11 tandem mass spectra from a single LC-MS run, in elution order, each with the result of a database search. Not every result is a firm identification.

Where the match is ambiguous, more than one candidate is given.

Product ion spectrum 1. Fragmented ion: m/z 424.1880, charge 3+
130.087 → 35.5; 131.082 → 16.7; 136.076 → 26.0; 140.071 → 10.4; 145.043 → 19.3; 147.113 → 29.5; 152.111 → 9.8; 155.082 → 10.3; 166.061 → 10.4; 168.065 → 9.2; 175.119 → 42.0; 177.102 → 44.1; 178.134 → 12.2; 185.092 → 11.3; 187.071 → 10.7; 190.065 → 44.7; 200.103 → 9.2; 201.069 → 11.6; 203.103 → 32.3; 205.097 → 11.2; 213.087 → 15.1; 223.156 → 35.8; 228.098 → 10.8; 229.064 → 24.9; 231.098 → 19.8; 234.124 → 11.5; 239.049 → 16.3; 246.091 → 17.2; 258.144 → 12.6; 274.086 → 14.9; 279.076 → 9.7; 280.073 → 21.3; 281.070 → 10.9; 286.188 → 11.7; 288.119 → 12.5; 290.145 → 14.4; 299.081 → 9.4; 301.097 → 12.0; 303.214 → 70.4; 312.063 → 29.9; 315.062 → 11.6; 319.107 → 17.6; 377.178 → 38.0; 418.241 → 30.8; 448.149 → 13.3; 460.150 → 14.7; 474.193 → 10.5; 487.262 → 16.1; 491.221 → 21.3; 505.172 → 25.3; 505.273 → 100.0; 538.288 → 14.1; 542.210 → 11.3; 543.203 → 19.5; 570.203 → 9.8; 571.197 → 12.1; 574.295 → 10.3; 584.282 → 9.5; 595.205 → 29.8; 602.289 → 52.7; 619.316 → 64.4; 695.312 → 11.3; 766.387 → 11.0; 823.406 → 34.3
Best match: [Carbamidomethyl]-C[Carbamidomethyl]TEGFNSDRK - 75%
Fragment matches: y1-NH3 (130.087), y1 (147.113), y2++ (152.111), int GF-CO (177.102), int EG (187.071), a1 (190.065), int TE-CO (203.103), int GF (205.097), int TE-H2O (213.087), int TE (231.098), y2-NH3 (286.188), int TEG (288.119), b2-H2O (301.097), y2 (303.214), b2 (319.107), y3 (418.241), b3 (448.149), y4-H2O (487.262), b4 (505.172), y4 (505.273), y5-NH3 (602.289), y5 (619.316), y6 (766.387), y7 (823.406)

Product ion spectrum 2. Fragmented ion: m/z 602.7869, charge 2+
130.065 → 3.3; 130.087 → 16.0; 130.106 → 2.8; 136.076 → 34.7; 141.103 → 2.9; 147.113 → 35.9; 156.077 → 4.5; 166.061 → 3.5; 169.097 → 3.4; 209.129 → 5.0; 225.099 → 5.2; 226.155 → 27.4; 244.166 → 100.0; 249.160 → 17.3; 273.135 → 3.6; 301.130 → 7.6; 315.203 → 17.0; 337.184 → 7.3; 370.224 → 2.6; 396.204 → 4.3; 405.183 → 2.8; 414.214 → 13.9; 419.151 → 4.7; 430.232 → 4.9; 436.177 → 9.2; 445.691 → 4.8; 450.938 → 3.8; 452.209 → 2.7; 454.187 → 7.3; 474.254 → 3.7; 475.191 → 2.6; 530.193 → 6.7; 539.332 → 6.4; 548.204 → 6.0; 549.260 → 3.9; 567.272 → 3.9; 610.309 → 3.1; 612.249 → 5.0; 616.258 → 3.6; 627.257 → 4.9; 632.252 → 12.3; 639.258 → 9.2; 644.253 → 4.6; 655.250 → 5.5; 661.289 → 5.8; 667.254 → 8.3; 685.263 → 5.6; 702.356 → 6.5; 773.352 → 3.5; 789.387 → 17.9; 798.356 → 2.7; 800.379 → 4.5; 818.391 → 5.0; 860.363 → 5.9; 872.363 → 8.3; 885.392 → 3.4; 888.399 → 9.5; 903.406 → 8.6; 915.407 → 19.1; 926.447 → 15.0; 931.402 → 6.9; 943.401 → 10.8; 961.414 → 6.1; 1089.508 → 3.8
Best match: IYHSHIDAPK and an aluminium ion in place of three protons (+23.958 Da), position not fixed by the fragments - 90%
Fragment matches: y1-NH3 (130.087), imm. Y (136.076), int AP-CO (141.103), y1 (147.113), int AP (169.097), int HS (225.099), y2-H2O (226.155), y2 (244.166), a2 (249.160), int YH-CO (273.135), int YH (301.130), y3 (315.203), b3-H2O (396.204), b3 (414.214), y4-H2O (436.177), b7++ (445.691), y4 (454.187), y5-H2O (549.260), y5 (567.272), y7-H2O (773.352), b7-H2O (872.363), b8-H2O (943.401), b8 (961.414)

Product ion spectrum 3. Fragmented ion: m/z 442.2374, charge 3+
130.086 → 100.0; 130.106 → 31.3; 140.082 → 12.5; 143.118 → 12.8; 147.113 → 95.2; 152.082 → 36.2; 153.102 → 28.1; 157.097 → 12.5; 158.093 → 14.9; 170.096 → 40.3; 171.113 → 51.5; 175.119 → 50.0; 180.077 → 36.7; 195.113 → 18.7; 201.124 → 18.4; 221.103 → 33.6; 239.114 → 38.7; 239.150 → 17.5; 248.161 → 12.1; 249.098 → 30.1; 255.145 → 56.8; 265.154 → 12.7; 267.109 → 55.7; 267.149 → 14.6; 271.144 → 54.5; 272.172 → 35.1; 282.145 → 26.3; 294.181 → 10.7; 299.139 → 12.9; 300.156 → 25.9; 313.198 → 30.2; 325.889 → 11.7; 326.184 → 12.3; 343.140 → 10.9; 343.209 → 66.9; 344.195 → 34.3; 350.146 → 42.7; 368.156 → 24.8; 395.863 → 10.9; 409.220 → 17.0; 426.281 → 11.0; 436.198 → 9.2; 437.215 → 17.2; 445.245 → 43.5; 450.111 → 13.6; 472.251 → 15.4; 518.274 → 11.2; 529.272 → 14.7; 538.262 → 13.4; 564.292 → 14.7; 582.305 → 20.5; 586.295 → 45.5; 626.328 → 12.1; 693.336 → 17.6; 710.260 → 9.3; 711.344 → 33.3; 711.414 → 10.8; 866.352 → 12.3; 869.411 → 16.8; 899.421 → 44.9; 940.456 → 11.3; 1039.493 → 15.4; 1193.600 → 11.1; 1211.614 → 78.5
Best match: LGVRPSQ[Deamidated]GGEAPR - 95%
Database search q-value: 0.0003
Fragment matches: a2 (143.118), b2-H2O (153.102), y1-NH3 (158.093), b2 (171.113), y1 (175.119), y2-NH3 (255.145), y2 (272.172), int GVR (313.198), y3-NH3 (326.184), y3 (343.209), b4 (426.281), y4 (472.251), y5 (529.272), y6 (586.295), y9 (899.421), y12-H2O (1193.600), y12 (1211.614)

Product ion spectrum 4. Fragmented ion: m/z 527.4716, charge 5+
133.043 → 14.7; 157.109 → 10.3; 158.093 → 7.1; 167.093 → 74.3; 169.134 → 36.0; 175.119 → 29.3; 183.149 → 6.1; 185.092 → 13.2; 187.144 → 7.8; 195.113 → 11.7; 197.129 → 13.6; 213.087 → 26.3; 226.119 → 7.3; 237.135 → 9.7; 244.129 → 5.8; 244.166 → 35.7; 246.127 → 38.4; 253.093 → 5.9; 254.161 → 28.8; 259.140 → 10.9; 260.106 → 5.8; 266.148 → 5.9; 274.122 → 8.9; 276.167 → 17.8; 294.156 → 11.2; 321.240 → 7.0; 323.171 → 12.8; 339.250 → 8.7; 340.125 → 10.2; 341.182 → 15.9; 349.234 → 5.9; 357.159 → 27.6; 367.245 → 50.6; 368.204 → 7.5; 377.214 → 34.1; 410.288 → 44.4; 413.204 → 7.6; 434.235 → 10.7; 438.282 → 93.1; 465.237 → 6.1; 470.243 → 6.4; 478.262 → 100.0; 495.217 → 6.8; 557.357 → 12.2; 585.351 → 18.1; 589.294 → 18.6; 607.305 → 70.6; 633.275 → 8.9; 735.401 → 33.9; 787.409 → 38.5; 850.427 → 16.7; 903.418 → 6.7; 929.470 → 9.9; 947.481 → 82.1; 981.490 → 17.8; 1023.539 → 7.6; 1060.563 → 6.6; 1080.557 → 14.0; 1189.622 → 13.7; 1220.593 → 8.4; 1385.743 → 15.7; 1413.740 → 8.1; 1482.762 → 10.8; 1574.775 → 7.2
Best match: RPIAFSDH[Carbamidomethyl]VHPVC[Carbamidomethyl]LPDKETTTR - 70%
Fragment matches: imm. C(cam) (133.043), y1-H2O (157.109), y1-NH3 (158.093), int PV-CO (169.134), y1 (175.119), int PD-CO (185.092), int PV (197.129), int PD (213.087), b2-NH3 (237.135), int DK (244.129), int C[Carbamidomethyl]L-CO (246.127), b2 (254.161), y2-NH3 (259.140), int VC[Carbamidomethyl] (260.106), int C[Carbamidomethyl]L (274.122), y2 (276.167), int H[Carbamidomethyl]V (294.156), a3 (339.250), int PDK (341.182), b3-H2O (349.234), int PVC[Carbamidomethyl] (357.159), b3 (367.245), y6++ (368.204), y3 (377.214), a4 (410.288), b4 (438.282), y8-H2O++ (465.237), int PVC[Carbamidomethyl]L (470.243), y4 (478.262), a5 (557.357), b5 (585.351), y5-H2O (589.294), y5 (607.305), y6 (735.401), b7 (787.409), y7 (850.427), y8-H2O (929.470), y8 (947.481), b8 (981.490), y9 (1060.563), b9 (1080.557), y10 (1220.593), a12 (1385.743), b12 (1413.740)

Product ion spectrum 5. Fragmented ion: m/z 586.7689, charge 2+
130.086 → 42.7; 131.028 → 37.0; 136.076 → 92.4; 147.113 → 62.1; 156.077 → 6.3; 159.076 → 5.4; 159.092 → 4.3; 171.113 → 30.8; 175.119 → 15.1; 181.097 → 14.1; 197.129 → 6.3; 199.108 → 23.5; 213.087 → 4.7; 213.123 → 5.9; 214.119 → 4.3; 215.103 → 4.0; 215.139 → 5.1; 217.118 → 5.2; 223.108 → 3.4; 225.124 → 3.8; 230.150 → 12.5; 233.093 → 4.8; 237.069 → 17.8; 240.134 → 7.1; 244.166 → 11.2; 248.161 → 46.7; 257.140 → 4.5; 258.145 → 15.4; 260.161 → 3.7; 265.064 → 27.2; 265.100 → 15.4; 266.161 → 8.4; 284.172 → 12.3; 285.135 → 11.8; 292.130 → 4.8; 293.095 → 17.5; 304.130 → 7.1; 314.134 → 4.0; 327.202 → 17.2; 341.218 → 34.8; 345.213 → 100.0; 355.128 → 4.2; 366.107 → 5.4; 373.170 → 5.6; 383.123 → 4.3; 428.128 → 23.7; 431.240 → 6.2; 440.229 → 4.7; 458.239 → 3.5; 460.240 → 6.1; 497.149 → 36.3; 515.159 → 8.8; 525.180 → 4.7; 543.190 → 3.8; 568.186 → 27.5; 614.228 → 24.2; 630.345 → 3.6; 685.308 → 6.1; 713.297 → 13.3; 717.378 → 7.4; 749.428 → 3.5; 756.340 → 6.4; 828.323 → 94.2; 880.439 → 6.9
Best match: not identified

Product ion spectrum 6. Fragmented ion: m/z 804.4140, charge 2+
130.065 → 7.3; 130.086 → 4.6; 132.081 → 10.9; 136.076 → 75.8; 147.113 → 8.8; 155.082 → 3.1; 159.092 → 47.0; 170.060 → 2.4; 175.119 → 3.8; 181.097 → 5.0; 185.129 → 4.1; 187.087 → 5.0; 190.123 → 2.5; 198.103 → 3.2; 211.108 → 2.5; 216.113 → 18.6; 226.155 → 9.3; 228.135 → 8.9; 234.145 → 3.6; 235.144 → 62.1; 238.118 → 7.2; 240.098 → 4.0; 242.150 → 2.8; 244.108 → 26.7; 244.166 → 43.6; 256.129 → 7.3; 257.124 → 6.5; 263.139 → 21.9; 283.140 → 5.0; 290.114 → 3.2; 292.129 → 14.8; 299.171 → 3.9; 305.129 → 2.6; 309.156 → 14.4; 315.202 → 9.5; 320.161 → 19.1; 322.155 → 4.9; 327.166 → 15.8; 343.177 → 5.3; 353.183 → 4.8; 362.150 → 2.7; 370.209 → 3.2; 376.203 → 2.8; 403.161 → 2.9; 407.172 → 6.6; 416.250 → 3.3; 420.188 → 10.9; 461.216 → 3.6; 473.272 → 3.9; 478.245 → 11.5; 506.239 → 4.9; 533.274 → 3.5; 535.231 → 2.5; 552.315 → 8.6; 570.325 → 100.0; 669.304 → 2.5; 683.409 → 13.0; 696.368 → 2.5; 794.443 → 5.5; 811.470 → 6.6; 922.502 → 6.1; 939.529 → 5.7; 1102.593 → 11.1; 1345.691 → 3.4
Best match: YVGWYQQIPGTAPK - 99%
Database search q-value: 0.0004
Fragment matches: y1-NH3 (130.086), imm. Y (136.076), y1 (147.113), int PG (155.082), imm. W (159.092), int GW-CO (216.113), y2-H2O (226.155), a2 (235.144), int PGT-H2O (238.118), int QI (242.150), int GW (244.108), y2 (244.166), int PGT (256.129), int QQ (257.124), b2 (263.139), int YQ (292.129), y3 (315.202), b3 (320.161), int PGTA (327.166), int VGW (343.177), int QQI (370.209), int GWY (407.172), y4 (416.250), int YQQ (420.188), y5 (473.272), a4 (478.245), b4 (506.239), int YQQI (533.274), int GWYQ (535.231), y6-H2O (552.315), y6 (570.325), b5 (669.304), y7 (683.409), y8-NH3 (794.443), y8 (811.470), y9-NH3 (922.502), y9 (939.529), y10 (1102.593), y12 (1345.691)

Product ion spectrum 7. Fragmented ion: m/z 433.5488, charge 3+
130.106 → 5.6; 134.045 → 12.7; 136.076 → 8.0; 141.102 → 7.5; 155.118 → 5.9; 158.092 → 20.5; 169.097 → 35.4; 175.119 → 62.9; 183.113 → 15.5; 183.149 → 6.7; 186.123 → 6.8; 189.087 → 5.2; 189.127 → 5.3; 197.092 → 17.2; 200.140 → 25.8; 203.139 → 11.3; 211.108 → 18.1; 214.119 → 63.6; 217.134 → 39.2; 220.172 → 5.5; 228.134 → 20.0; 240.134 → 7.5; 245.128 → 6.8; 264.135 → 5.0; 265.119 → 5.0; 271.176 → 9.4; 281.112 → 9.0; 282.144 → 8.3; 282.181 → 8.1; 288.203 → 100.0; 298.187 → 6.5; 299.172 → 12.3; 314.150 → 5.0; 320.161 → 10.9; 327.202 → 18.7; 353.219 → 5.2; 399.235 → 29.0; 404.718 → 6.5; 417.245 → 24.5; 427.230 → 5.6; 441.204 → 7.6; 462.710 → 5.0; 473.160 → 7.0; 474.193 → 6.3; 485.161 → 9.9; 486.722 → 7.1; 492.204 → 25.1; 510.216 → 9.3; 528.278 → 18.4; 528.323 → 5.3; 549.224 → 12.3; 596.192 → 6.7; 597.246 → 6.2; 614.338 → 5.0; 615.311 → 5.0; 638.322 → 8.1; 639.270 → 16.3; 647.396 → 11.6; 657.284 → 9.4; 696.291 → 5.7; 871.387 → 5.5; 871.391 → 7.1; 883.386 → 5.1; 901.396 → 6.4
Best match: VNLAPFSEELR plus an aluminium ion in place of three protons (+23.958 Da), site not determined - 90%
Fragment matches: int AP-CO (141.102), y1-NH3 (158.092), int AP (169.097), y1 (175.119), a2 (186.123), b2-NH3 (197.092), int NL-CO (200.140), b2 (214.119), int PF-CO (217.134), int NL (228.134), int PF (245.128), y2-NH3 (271.176), int LAP (282.181), y2 (288.203), int NLA (299.172), b3 (327.202), y3-H2O (399.235), y3 (417.245), int PFSE[Cation:Al] (485.161), y8++ (486.722), y5-H2O (639.270), y5 (657.284), y7-H2O (883.386), y7 (901.396)

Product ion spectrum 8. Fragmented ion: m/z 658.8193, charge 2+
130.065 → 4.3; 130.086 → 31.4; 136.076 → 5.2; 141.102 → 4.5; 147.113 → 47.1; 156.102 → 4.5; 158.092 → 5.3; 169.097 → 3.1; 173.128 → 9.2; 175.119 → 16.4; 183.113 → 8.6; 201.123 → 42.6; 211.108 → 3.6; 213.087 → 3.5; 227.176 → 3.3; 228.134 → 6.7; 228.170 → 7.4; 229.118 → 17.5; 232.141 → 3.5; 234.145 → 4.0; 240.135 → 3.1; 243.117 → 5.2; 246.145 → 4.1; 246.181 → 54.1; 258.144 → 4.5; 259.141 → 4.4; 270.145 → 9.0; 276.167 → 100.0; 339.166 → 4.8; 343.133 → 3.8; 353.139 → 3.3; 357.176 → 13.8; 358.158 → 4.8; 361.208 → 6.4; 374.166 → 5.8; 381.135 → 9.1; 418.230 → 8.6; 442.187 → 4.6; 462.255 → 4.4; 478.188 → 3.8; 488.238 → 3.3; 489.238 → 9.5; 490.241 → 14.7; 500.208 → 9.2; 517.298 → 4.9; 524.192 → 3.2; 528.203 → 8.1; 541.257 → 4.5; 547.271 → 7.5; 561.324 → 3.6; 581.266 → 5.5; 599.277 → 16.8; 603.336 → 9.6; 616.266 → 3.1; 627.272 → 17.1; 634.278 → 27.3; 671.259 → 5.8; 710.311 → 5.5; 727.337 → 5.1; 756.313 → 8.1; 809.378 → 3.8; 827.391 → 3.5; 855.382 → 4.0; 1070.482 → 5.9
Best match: DLQFVEVTDVK and an aluminium ion in place of three protons (+23.958 Da), position not fixed by the fragments - 90%
Fragment matches: y1-NH3 (130.086), y1 (147.113), y2-H2O (228.170), y2 (246.181), a3 (353.139), y3 (361.208), b3 (381.135), y4 (462.255), a4 (500.208), b4 (528.203), y5 (561.324), a5 (599.277), b5 (627.272), b6 (756.313), a7 (827.391), b7 (855.382)

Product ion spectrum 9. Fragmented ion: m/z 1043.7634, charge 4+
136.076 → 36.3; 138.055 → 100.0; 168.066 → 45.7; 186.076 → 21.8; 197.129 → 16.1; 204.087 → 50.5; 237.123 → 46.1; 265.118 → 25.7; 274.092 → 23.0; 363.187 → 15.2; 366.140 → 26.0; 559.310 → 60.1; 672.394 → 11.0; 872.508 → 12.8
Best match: TYYDPSVC[Carbamidomethyl]EPVTYGQLQQQC[Carbamidomethyl]RPDQLTGLSLLPVSEK picked at isotope +2 - 60%
Fragment matches: imm. Y (136.076), int PV (197.129), a2 (237.123), b2 (265.118), y3 (363.187), y5 (559.310), y6 (672.394), y8 (872.508)

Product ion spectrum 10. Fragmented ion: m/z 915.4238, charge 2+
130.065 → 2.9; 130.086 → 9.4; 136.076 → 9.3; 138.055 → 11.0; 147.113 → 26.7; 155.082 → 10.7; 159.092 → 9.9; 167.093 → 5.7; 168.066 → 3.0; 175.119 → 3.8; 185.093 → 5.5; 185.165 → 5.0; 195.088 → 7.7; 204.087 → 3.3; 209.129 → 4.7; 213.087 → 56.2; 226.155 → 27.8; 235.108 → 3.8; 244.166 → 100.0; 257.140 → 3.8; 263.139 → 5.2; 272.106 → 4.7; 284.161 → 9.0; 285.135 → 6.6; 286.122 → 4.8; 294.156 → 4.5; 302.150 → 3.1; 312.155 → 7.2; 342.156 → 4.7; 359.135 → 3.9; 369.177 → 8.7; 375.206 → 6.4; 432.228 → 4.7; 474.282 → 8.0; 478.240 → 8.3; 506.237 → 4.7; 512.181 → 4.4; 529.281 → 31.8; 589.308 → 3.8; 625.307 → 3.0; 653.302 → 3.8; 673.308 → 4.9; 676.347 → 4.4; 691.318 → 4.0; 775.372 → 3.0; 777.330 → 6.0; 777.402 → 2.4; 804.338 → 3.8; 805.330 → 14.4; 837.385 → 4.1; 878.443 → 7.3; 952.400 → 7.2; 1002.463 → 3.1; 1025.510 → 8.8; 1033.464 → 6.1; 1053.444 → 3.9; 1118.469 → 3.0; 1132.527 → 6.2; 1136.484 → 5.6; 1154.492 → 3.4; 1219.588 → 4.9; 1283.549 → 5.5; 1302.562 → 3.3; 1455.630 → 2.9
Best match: C[Pyro-carbamidomethyl]GVPDVGHFTTFPGMPK - 70%
Fragment matches: y1-NH3 (130.086), y1 (147.113), int PG (155.082), int GH-CO (167.093), int PD-CO (185.093), int GH (195.088), int PD (213.087), y2-H2O (226.155), y2 (244.166), int HF-CO (257.140), a3 (272.106), int HF (285.135), int PGM (286.122), int VGH (294.156), int FPG (302.150), int VPD (312.155), int GHF (342.156), int GVPD (369.177), y3 (375.206), y4 (432.228), int PDVGH (506.237), b5 (512.181), y5 (529.281), int PDVGHF (653.302), y6 (676.347), a8 (777.330), y7 (777.402), b8 (805.330), y8 (878.443), b9 (952.400), y9 (1025.510), b10 (1053.444), b11-H2O (1136.484), b11 (1154.492), y11 (1219.588), b12-H2O (1283.549), b14 (1455.630)

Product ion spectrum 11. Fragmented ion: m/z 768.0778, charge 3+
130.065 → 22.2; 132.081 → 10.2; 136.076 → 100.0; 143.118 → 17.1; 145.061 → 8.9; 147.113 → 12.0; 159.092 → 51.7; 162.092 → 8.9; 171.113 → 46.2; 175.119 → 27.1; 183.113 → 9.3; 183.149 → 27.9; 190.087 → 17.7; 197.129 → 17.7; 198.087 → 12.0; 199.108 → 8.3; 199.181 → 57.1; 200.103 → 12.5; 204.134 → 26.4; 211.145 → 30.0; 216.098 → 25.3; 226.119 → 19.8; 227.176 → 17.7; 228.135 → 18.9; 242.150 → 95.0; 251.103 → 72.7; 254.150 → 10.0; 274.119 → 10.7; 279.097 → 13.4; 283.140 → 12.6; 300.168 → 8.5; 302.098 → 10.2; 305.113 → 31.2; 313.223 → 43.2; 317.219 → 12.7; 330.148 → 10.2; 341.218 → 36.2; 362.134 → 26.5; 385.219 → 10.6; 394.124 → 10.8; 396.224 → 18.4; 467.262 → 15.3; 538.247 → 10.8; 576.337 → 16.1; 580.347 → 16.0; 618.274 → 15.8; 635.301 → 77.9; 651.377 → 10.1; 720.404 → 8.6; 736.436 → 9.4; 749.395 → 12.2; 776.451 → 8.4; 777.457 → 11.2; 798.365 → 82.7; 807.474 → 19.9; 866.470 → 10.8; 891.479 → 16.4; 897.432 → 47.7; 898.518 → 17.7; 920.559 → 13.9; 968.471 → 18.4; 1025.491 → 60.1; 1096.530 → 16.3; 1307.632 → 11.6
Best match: LGAVPQGLALASGAAGAVYPTMMR - 90%
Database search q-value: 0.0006
Fragment matches: imm. Y (136.076), a2 (143.118), int SG (145.061), b2 (171.113), y1 (175.119), int VP (197.129), int ASG-H2O (198.087), int PT (199.108), int GAA (200.103), int ASG (216.098), int PQ (226.119), int GAV (228.135), b3 (242.150), int PQG (283.140), a4 (313.223), int PTM (330.148), b4 (341.218), int AVPQ (396.224), int PQGLA (467.262), y4 (538.247), int PQGLAL (580.347), y5-NH3 (618.274), y5 (635.301), b8 (736.436), y6 (798.365), b9 (807.474), y7 (897.432), b10 (920.559), y8 (968.471), y9 (1025.491), y10 (1096.530)

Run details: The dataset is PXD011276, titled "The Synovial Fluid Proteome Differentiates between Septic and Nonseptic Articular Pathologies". Species: Equus caballus. Synovial fluid treated with hyaluronidase, low-abundance proteins enriched with ProteoMiner beads, on-bead trypsin digestion with RapiGest; nano-LC C18 2 h gradient, Q Exactive HF positive DDA top12 HCD; Progenesis QI label-free quantification. Conditions of this sample: material: synovial fluid; health: osteoarthritis; extract: ProteoMiner low-abundance protein enrichment, on-bead tryptic digest. Digestion was done with trypsin.